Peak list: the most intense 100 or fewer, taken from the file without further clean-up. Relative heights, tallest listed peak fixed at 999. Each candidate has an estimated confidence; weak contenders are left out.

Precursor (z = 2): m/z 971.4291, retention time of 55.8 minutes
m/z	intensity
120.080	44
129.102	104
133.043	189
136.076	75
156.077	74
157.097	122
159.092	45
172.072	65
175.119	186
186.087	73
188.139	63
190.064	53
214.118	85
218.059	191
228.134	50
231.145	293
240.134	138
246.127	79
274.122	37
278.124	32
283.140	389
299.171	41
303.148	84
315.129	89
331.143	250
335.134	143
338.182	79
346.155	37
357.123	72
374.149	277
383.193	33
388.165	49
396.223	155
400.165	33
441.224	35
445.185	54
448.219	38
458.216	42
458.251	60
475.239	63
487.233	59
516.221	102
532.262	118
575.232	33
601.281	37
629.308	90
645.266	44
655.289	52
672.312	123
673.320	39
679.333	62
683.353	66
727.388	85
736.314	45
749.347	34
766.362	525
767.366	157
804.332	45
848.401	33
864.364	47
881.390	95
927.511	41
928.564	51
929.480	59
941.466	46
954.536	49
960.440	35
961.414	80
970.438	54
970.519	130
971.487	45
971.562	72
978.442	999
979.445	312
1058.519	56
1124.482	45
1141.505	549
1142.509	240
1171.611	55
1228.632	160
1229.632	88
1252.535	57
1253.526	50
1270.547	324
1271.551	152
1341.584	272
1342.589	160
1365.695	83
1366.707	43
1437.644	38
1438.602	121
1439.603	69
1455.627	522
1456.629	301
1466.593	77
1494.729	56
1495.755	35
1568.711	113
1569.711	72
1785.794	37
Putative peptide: (carb)-LGC(cam)INAEYPDSFGHYR
How sure: very strong
Elemental formula: C85H120N24O27S; Bond coverage: 15 of 15; Stretches of unproven order: none
Peak labels: {"978.442": "y8+", "1141.505": "y9+", "766.362": "y6+", "1455.627": "y12+", "1270.547": "y10+", "979.445": "y8+ 13C", "1456.629": "y12+ 13C", "374.149": "b3+", "1341.584": "y11+", "331.143": "GC(cam)I internal", "1142.509": "y9+ 13C", "218.059": "GC(cam) internal", "133.043": "immonium C(cam)", "175.119": "y1+", "1342.589": "y11+ 13C", "767.366": "y6+ 13C", "1271.551": "y10+ 13C", "672.312": "b6+", "157.097": "b1+", "1438.602": "y12-NH3+", "532.262": "y4+", "1568.711": "y13+", "129.102": "a1+", "881.390": "y7+", "315.129": "NAE internal", "214.118": "b2+", "961.414": "y8-NH3+", "338.182": "y2+", "246.127": "C(cam)I-CO internal", "136.076": "immonium Y", "186.087": "NA internal", "1569.711": "y13+ 13C", "1439.603": "y12-NH3+ 13C", "475.239": "y3+", "679.333": "y5+", "487.233": "b4+", "1252.535": "y10-H2O+", "445.185": "GC(cam)IN internal", "190.064": "GC(cam)-CO internal", "655.289": "b6-NH3+", "228.134": "IN internal", "388.165": "C(cam)IN internal", "864.364": "y7-NH3+", "1124.482": "y9-NH3+", "120.080": "immonium F", "458.216": "y3-NH3+", "299.171": "INA internal", "673.320": "b6+ 13C", "346.155": "a3+", "601.281": "b5+", "274.122": "C(cam)I internal", "960.440": "y8-H2O+"}

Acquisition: This sample is of Homo sapiens origin. The sample: clinical group: histologically normal; time: adult; material: monocytes; extract: basic reversed-phase peptide fractionation; method: basic reversed-phase fractionation, LTQ Orbitrap Elite; fraction: 11. Proteins were subjected to digestion with trypsin. Which fragmentation method? HCD.